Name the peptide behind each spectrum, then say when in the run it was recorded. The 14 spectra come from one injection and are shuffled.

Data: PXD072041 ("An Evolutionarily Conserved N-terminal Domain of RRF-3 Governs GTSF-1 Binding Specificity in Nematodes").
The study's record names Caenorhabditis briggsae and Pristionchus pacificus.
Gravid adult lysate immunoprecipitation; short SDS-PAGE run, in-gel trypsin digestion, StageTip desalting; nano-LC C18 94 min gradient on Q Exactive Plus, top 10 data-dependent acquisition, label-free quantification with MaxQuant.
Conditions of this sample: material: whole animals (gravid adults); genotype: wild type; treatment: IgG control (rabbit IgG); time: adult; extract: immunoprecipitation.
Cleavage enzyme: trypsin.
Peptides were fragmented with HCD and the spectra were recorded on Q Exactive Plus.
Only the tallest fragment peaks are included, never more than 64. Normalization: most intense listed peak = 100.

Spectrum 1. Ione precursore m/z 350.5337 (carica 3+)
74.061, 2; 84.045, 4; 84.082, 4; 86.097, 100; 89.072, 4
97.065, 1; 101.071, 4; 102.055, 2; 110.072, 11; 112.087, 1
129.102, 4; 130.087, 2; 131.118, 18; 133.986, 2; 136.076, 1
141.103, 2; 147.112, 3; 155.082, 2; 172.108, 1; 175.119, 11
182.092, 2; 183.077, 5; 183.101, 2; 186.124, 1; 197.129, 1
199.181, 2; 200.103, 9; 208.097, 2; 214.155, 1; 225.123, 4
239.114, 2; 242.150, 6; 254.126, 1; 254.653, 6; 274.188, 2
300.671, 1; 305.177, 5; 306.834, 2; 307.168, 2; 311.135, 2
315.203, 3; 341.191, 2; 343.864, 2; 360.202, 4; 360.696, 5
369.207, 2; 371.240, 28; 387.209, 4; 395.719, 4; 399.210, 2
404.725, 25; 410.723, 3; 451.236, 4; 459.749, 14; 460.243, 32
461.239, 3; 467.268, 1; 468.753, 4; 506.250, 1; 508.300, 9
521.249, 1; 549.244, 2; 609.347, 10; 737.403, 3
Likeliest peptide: LQAQTHPVR
Probability: 0.99
Ions assigned:
imm(T): 74.061
imm(Q-NH3): 84.045
imm(L/I): 86.097
imm(Q): 101.071
imm(H): 110.072
imm(R-NH3): 112.087
int. QA-CO: 172.108
y1: 175.119
y3(2+): 186.124
int. PV: 197.129
int. QA: 200.103
a2: 214.155
b2-NH3: 225.123
int. TH: 239.114
b2: 242.150
y4(2+): 254.653
y2: 274.188
y5(2+): 305.177
y6-H2O(2+): 360.202
y6-NH3(2+): 360.696
y6(2+): 369.207
y3: 371.240
y7-H2O(2+): 395.719
y7(2+): 404.725
y8-H2O(2+): 459.749
y8-NH3(2+): 460.243
y8(2+): 468.753
y4: 508.300
y5: 609.347
y6: 737.403
RT: 18.0 min

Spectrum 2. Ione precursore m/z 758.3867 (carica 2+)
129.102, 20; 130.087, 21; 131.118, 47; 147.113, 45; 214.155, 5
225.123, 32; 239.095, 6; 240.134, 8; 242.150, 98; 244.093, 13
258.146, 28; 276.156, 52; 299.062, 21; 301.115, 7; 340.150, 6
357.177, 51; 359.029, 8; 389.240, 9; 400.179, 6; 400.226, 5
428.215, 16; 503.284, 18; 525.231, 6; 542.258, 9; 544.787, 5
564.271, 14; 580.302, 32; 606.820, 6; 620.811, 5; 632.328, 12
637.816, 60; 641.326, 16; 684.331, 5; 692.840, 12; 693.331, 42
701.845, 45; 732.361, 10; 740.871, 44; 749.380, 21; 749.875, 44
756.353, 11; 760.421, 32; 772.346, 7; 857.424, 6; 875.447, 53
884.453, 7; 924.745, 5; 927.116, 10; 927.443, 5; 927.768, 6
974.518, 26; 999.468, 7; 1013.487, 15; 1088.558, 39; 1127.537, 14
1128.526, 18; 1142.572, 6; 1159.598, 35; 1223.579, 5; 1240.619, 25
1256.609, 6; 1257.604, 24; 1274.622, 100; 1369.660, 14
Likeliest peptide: LQDANVDKENIEK
Probability: 0.99
Ions assigned:
y1-H2O: 129.102
y1-NH3: 130.087
y1: 147.113
a2: 214.155
b2-NH3: 225.123
b2: 242.150
int. QD: 244.093
y2-H2O: 258.146
y2: 276.156
int. DAN: 301.115
b3-NH3: 340.150
b3: 357.177
y3: 389.240
b4: 428.215
y4: 503.284
b5-NH3: 525.231
b5: 542.258
y9(2+): 544.787
b10(2+): 564.271
y10(2+): 580.302
b11(2+): 620.811
y5: 632.328
y11(2+): 637.816
b6: 641.326
y12-H2O(2+): 692.840
y12-NH3(2+): 693.331
y12(2+): 701.845
p-H2O(2+): 749.380
p-NH3(2+): 749.875
b7: 756.353
y6: 760.421
y7: 875.447
b8: 884.453
y8: 974.518
b9: 1013.487
y9: 1088.558
b10: 1127.537
y10-NH3: 1142.572
y10: 1159.598
b11: 1240.619
y11-H2O: 1256.609
y11-NH3: 1257.604
y11: 1274.622
b12: 1369.660
RT: 33.9 min

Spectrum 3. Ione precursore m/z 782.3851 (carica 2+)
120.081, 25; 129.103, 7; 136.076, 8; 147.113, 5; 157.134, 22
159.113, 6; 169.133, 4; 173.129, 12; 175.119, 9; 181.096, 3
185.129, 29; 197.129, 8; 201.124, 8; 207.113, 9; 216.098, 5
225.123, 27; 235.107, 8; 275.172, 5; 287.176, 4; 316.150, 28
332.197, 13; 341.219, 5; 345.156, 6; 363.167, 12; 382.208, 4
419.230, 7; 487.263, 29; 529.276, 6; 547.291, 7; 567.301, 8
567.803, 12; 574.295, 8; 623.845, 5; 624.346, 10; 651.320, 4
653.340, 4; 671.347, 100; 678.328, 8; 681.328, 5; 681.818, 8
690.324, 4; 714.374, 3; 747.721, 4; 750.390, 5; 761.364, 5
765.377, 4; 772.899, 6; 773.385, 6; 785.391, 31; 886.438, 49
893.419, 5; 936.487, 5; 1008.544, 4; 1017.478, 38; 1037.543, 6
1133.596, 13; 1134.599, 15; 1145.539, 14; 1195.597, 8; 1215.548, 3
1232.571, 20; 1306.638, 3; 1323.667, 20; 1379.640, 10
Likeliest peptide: AIFSQMTNPSPSQR
Probability: 0.99
Ions assigned:
imm(F): 120.081
a2: 157.134
y1: 175.119
b2: 185.129
int. FS-CO: 207.113
int. SQ: 216.098
int. FS: 235.107
b3: 332.197
int. FSQ-H2O: 345.156
int. FSQ: 363.167
b4: 419.230
y4: 487.263
b5-H2O: 529.276
b5: 547.291
y5: 574.295
y6-H2O: 653.340
y6: 671.347
b6: 678.328
y12(2+): 690.324
b7-H2O: 761.364
p-H2O(2+): 773.385
y7: 785.391
y8: 886.438
b8: 893.419
y9: 1017.478
y10: 1145.539
y11-NH3: 1215.548
y11: 1232.571
y12: 1379.640
RT: 63.2 min

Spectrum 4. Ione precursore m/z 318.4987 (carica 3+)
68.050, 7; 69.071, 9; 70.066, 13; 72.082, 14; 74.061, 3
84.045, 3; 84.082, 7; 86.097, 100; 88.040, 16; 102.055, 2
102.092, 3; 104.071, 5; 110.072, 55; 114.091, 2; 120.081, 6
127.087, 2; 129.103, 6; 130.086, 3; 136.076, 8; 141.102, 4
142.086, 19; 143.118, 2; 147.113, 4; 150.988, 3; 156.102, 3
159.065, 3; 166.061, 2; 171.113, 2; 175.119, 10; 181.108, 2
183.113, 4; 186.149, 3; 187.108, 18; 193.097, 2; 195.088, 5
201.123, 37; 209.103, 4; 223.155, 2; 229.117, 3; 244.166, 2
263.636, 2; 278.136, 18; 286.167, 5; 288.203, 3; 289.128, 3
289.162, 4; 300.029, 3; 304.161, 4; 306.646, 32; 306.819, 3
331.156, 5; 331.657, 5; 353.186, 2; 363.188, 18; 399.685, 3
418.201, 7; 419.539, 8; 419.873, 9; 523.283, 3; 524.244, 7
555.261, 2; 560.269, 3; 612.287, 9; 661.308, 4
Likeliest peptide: DLIGHENR
Probability: 0.99
Ions assigned:
imm(E-H2O): 84.045
imm(L/I): 86.097
a1: 88.040
imm(E): 102.055
imm(H): 110.072
int. IG-CO: 143.118
int. IG: 171.113
y1: 175.119
int. GH: 195.088
a2: 201.123
b2: 229.117
y4(2+): 278.136
y2: 289.162
y5(2+): 306.646
y6(2+): 363.188
y3: 418.201
y4: 555.261
y5: 612.287
RT: 25.7 min

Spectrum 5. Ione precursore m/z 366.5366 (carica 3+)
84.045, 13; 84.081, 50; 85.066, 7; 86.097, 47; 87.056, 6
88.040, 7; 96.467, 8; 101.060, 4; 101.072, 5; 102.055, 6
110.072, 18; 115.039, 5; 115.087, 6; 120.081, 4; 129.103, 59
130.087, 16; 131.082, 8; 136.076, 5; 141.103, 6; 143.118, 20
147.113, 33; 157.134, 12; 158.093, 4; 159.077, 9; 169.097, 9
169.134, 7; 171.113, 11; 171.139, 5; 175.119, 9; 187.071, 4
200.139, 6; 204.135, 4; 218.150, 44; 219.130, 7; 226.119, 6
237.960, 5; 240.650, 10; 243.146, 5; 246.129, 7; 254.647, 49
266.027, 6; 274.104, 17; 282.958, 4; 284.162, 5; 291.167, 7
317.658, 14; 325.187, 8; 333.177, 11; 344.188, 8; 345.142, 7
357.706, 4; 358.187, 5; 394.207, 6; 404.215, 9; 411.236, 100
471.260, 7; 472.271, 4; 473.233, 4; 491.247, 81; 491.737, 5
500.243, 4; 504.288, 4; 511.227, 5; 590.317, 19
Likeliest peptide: NKPAPVSADAK
Probability: 0.99
Ions assigned:
imm(K-NH3): 84.081
a1: 87.056
imm(D): 88.040
y1-H2O: 129.103
y1-NH3: 130.087
int. SA-CO: 131.082
int. PA-CO: 141.103
y1: 147.113
int. SA: 159.077
int. PA: 169.097
int. AD: 187.071
y2-H2O: 200.139
y2: 218.150
b2-NH3: 226.119
b2: 243.146
y5(2+): 246.129
b5(2+): 254.647
int. SAD: 274.104
int. PVS: 284.162
y3: 333.177
y7(2+): 344.188
int. SADA: 345.142
b4-NH3: 394.207
y4: 404.215
b4: 411.236
y5-H2O: 473.233
y5: 491.247
y6: 590.317
RT: 14.8 min

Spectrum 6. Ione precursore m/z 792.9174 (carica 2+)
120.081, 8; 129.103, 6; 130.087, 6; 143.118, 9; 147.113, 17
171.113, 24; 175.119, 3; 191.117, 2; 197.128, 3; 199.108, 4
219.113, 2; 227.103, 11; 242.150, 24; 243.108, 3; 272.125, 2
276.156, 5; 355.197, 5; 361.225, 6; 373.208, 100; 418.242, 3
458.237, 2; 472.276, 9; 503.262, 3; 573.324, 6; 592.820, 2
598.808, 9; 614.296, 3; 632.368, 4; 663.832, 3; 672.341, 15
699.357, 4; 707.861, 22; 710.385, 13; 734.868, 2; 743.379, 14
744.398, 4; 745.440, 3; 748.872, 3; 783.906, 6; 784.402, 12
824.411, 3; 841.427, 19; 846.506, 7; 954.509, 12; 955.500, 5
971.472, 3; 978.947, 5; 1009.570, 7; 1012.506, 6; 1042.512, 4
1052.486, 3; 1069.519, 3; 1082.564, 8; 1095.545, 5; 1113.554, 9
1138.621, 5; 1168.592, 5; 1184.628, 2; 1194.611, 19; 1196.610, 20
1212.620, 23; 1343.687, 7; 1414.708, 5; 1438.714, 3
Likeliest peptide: VAAFNQIMHTVPEK
Probability: 0.99
Ions assigned:
imm(F): 120.081
y1-H2O: 129.103
y1-NH3: 130.087
a2: 143.118
y1: 147.113
b2: 171.113
int. AF-CO: 191.117
int. VP: 197.128
int. PE-CO: 199.108
int. AF: 219.113
int. PE: 227.103
b3: 242.150
int. NQ: 243.108
y2: 276.156
y3-H2O: 355.197
y3: 373.208
y4: 472.276
b5: 503.262
y5: 573.324
y10(2+): 598.808
b6-NH3: 614.296
y11-NH3(2+): 663.832
y11(2+): 672.341
y12(2+): 707.861
y6: 710.385
y13-NH3(2+): 734.868
y13(2+): 743.379
b7: 744.398
p-H2O(2+): 783.906
p-NH3(2+): 784.402
y7: 841.427
y8: 954.509
b9: 1012.506
y9: 1082.564
b10-H2O: 1095.545
b10: 1113.554
a11: 1184.628
b11-H2O: 1194.611
y10: 1196.610
b11: 1212.620
y11: 1343.687
y12: 1414.708
b13: 1438.714
RT: 71.0 min

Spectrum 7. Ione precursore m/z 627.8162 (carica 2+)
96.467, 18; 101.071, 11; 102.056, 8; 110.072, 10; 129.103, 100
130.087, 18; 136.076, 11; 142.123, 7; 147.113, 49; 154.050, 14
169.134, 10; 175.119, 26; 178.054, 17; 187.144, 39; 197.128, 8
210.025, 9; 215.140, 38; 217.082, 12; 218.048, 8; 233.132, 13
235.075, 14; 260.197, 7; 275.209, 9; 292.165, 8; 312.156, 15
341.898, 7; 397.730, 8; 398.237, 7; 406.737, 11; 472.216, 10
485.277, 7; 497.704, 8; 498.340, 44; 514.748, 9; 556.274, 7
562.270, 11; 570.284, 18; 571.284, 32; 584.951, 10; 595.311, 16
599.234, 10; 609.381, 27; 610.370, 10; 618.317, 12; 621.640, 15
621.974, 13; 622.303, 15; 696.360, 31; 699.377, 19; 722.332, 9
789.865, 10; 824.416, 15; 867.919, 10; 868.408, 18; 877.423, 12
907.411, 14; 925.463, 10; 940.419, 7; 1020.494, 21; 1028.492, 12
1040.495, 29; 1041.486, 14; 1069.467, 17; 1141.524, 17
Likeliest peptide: LTDTQTSTM(ox)IK
Probability: 0.99
Ions assigned:
imm(Q): 101.071
y1-H2O: 129.103
y1-NH3: 130.087
y1: 147.113
a2: 187.144
b2-H2O: 197.128
b2: 215.140
y2: 260.197
b3-H2O: 312.156
y10-H2O(2+): 562.270
y5: 595.311
y6: 696.360
y7: 824.416
y8: 925.463
y9: 1040.495
y10: 1141.524
RT: 31.6 min

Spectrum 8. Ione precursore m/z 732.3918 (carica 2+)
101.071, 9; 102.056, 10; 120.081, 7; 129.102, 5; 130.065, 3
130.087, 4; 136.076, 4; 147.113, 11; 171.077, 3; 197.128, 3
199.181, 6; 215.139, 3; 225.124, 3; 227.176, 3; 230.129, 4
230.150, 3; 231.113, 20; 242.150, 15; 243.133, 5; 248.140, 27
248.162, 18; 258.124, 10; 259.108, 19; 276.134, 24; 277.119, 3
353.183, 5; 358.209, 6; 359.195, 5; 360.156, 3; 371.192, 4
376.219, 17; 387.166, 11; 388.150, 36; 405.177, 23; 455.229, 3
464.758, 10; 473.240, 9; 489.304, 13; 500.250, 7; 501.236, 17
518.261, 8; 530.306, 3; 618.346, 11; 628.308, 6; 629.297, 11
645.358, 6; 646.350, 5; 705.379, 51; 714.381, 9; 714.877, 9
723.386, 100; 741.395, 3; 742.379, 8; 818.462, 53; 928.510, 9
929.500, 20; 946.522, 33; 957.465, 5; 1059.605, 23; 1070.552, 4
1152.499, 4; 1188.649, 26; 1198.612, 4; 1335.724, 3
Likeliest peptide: QFELQLSEIQTK
Probability: 0.99
Ions assigned:
a1: 101.071
imm(E): 102.056
imm(F): 120.081
y1-H2O: 129.102
y1-NH3: 130.087
y1: 147.113
int. EL-CO: 215.139
int. EL-H2O: 225.124
y2-H2O: 230.150
int. LQ: 242.150
int. EL: 243.133
a2: 248.140
y2: 248.162
b2-H2O: 258.124
b2-NH3: 259.108
b2: 276.134
int. FE: 277.119
int. ELQ-H2O: 353.183
y3-H2O: 358.209
y3-NH3: 359.195
int. ELQ: 371.192
y3: 376.219
b3-H2O: 387.166
b3-NH3: 388.150
b3: 405.177
y8-H2O(2+): 464.758
y4: 489.304
b4-H2O: 500.250
b4-NH3: 501.236
b4: 518.261
y9(2+): 530.306
y5: 618.346
b5-H2O: 628.308
b5-NH3: 629.297
y6: 705.379
p-H2O(2+): 723.386
b6-H2O: 741.395
b6-NH3: 742.379
y7: 818.462
y8-H2O: 928.510
y8-NH3: 929.500
y8: 946.522
b8-H2O: 957.465
y9: 1059.605
b9-H2O: 1070.552
y10: 1188.649
b10-H2O: 1198.612
y11: 1335.724
RT: 80.7 min

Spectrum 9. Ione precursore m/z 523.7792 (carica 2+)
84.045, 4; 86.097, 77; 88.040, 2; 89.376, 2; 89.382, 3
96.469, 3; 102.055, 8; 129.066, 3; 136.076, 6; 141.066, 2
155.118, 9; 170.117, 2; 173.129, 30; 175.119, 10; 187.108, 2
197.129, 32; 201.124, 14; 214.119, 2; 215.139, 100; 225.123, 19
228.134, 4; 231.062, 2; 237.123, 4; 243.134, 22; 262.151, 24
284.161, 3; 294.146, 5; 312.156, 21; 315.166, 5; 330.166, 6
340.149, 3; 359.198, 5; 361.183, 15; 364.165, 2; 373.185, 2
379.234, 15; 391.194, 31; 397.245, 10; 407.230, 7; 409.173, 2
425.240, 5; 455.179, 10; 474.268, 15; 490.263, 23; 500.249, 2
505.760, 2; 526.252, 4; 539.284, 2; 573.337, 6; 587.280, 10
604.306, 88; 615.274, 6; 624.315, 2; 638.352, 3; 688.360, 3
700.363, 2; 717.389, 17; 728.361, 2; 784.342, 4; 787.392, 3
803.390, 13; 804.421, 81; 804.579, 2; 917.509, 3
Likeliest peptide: ELSINVESR
Probability: 0.99
Ions assigned:
imm(E-H2O): 84.045
imm(L/I): 86.097
a1: 102.055
int. LS-CO: 173.129
y1: 175.119
int. LS: 201.124
int. NV: 214.119
a2: 215.139
b2-H2O: 225.123
int. IN: 228.134
y4-NH3(2+): 237.123
b2: 243.134
y2: 262.151
y5-NH3(2+): 294.146
b3-H2O: 312.156
int. SIN: 315.166
b3: 330.166
y6(2+): 359.198
y3-H2O: 373.185
y3: 391.194
b4-H2O: 425.240
y4: 490.263
b5-H2O: 539.284
y5-NH3: 587.280
y5: 604.306
b6-H2O: 638.352
y6-NH3: 700.363
y6: 717.389
y7-NH3: 787.392
y7: 804.421
y8: 917.509
RT: 54.8 min

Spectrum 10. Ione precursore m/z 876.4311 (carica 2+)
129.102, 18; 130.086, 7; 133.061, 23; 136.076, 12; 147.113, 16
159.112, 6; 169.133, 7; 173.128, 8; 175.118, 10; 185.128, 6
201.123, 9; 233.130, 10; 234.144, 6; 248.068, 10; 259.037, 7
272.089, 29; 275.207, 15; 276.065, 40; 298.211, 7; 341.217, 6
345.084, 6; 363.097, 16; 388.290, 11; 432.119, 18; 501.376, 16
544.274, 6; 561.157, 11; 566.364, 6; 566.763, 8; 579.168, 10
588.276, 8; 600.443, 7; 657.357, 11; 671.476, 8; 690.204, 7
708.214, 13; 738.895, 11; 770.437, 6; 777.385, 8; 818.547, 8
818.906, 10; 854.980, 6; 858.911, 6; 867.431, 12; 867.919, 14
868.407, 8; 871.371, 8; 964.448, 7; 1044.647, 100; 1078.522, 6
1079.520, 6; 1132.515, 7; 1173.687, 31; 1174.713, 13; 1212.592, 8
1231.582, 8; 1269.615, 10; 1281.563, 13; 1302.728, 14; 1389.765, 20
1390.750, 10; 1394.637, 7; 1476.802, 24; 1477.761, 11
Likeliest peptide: DC(cam)SSEEPEFAVLLKK
Probability: 0.99
Ions assigned:
y1-H2O: 129.102
y1-NH3: 130.086
y1: 147.113
a2: 248.068
y2: 275.207
b2: 276.065
b3-H2O: 345.084
b3: 363.097
y3: 388.290
b4-H2O: 432.119
y4: 501.376
int. PEFAV: 544.274
b5-H2O: 561.157
b5: 579.168
y5: 600.443
int. PEFAVL: 657.357
y6: 671.476
b6-H2O: 690.204
b6: 708.214
y13(2+): 738.895
y7: 818.547
y14(2+): 818.906
p-H2O(2+): 867.431
p-NH3(2+): 867.919
y9: 1044.647
y10: 1173.687
y11: 1302.728
y12: 1389.765
y13: 1476.802
RT: 80.3 min

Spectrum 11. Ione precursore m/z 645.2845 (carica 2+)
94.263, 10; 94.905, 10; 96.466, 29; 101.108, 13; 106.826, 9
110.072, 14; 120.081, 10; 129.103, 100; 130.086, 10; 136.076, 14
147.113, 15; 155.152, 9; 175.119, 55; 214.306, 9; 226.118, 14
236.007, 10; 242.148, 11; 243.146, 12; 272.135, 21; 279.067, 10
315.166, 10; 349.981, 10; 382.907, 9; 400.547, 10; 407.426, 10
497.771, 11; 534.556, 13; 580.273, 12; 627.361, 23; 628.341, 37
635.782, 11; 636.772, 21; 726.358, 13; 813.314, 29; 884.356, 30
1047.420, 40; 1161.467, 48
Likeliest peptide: KNYAGEYEC(cam)R
Probability: 0.99
Ions assigned:
a1: 101.108
imm(Y): 136.076
y1: 175.119
b2-NH3: 226.118
b2: 243.146
p-NH3(2+): 636.772
y6: 813.314
y7: 884.356
y8: 1047.420
y9: 1161.467
RT: 25.8 min

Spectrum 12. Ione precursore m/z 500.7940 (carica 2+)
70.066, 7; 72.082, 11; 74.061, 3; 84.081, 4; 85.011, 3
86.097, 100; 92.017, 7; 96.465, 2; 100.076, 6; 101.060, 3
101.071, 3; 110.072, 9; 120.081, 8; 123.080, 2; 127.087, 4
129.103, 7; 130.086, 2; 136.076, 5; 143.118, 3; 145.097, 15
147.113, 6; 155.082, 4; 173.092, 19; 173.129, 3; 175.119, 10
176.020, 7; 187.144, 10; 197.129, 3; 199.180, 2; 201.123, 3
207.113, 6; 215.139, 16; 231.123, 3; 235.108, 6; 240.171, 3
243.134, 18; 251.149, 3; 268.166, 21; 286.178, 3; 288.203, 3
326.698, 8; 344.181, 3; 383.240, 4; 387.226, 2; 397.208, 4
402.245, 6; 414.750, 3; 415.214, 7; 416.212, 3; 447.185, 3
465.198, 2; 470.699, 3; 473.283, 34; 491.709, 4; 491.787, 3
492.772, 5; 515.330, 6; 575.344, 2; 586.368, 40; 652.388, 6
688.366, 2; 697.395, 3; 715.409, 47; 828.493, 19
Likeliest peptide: ATIEIGQIR
Probability: 0.99
Ions assigned:
imm(T): 74.061
imm(L/I): 86.097
imm(Q): 101.071
a2: 145.097
b2-H2O: 155.082
b2: 173.092
y1: 175.119
int. TI-CO: 187.144
int. TI-H2O: 197.129
int. TI: 215.139
int. IE: 243.134
b3-H2O: 268.166
b3: 286.178
y2: 288.203
int. TIE: 344.181
a4: 387.226
b4-H2O: 397.208
y7(2+): 414.750
b4: 415.214
y4: 473.283
p-H2O(2+): 491.787
y5: 586.368
y6-H2O: 697.395
y6: 715.409
y7: 828.493
RT: 61.8 min

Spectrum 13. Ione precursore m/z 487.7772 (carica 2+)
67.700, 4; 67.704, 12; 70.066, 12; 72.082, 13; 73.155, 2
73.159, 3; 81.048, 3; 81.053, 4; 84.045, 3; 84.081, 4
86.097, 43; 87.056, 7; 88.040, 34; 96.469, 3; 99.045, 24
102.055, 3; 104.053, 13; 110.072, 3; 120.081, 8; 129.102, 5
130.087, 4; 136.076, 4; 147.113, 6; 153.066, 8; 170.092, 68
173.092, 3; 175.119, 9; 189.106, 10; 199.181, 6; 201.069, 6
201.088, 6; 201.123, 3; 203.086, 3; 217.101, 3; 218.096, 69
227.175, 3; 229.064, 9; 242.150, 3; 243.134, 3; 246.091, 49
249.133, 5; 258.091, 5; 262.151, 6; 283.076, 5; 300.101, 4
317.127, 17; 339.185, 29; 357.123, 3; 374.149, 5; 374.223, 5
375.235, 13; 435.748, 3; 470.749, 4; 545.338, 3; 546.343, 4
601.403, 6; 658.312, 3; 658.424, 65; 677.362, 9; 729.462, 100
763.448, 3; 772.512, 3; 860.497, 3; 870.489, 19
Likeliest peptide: NMAGLLLSR
Probability: 0.99
Ions assigned:
imm(L/I): 86.097
a1: 87.056
imm(M): 104.053
y1: 175.119
int. LL-CO: 199.181
int. LS: 201.123
int. MA: 203.086
a2: 218.096
int. LL: 227.175
b2-NH3: 229.064
int. AGL: 242.150
b2: 246.091
y2: 262.151
b3-NH3: 300.101
b3: 317.127
b4-NH3: 357.123
b4: 374.149
y3: 375.235
y5: 601.403
y6: 658.424
y7: 729.462
y8: 860.497
RT: 77.0 min

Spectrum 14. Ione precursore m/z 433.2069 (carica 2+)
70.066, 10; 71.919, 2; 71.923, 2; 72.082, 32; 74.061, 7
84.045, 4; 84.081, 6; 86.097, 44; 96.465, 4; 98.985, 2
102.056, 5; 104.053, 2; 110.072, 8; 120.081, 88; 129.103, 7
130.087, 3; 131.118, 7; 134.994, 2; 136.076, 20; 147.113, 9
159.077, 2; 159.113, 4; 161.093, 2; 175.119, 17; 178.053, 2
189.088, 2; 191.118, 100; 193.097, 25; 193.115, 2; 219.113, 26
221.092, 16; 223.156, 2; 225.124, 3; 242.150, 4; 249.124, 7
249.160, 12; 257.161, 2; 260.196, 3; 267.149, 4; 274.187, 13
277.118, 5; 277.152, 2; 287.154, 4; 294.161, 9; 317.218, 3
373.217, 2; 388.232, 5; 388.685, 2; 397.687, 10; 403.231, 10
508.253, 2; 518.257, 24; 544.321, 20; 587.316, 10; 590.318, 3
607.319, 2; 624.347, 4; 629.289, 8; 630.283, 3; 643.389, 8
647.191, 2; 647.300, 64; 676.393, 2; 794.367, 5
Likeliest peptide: AFEDEVR
Probability: 0.99
Ions assigned:
imm(V): 72.082
imm(E-H2O): 84.045
imm(E): 102.056
imm(F): 120.081
y1: 175.119
a2: 191.118
b2: 219.113
int. FE-CO: 249.124
y2-NH3: 257.161
y2: 274.187
int. FE: 277.118
y6-H2O(2+): 388.685
y6(2+): 397.687
y3: 403.231
y4: 518.257
y5-H2O: 629.289
y5: 647.300
y6: 794.367
RT: 38.0 min